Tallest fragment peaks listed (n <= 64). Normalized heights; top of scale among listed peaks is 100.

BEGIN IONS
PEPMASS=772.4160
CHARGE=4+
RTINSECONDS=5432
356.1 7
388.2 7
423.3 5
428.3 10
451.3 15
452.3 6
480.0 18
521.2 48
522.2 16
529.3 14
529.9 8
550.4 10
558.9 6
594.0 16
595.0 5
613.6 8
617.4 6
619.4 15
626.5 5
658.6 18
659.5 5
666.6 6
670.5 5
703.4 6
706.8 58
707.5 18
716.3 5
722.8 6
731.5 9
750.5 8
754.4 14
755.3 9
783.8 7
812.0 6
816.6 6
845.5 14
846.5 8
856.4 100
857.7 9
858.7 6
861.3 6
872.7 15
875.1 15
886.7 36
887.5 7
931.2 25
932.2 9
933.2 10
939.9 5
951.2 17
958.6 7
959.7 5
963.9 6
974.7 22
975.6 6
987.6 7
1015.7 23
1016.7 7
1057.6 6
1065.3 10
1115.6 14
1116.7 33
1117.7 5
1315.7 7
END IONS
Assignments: 521.2: y4 | 886.7: y13²⁺ | 951.2: y14²⁺ +E | 1015.7: y15²⁺ +E | 1065.3: y16²⁺ +V | 617.4: b3 +[TMTpro]-VVN | 845.5: b5 +VE | 958.6: b6 +I | 480.0: b6²⁺ | 1057.6: b7 +V | 594.0: b8²⁺ +E | 1315.7: b9 +E | 658.6: b9²⁺ | 706.8: b10²⁺ +P | 931.2: b14²⁺ | 974.7: b15²⁺ +S | 872.7: b13-H2O²⁺ | 522.2: y4 13C | 846.5: b5 13C | 959.7: b6 13C
Candidate peptides:
- [TMTpro]-VVNVEIVEEPVSYVSGEK[TMTpro]PEEF (0.90)
Modified residues: a TMTpro tag on the N-terminus and a TMTpro tag on K18
Calculated mass: 3085.6356 Da
Precursor error: -0.2 ppm
Share of listed intensity explained: 44%
Bonds covered: 10 of 21
Measured neutral mass: 3085.635 Da
Cleavage: one end was not made by the enzyme
Residues the ladder does not order: V1-N3, V4-E5, V11-V14, G16-K18, P19-F22

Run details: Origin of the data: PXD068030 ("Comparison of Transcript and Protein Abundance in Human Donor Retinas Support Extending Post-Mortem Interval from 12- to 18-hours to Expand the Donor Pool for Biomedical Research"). Sample from Homo sapiens. Sample conditions: material: retina (macular punch inferior to fovea); mixed in multiplex: post-mortem interval 12 h and 18 h, 7 donors; fraction: high pH fraction 22% acetonitrile. Digested with trypsin. Recorded with CID fragmentation (instrument: Orbitrap Eclipse). Fragment masses are of low resolution, good to about 0.5 m/z.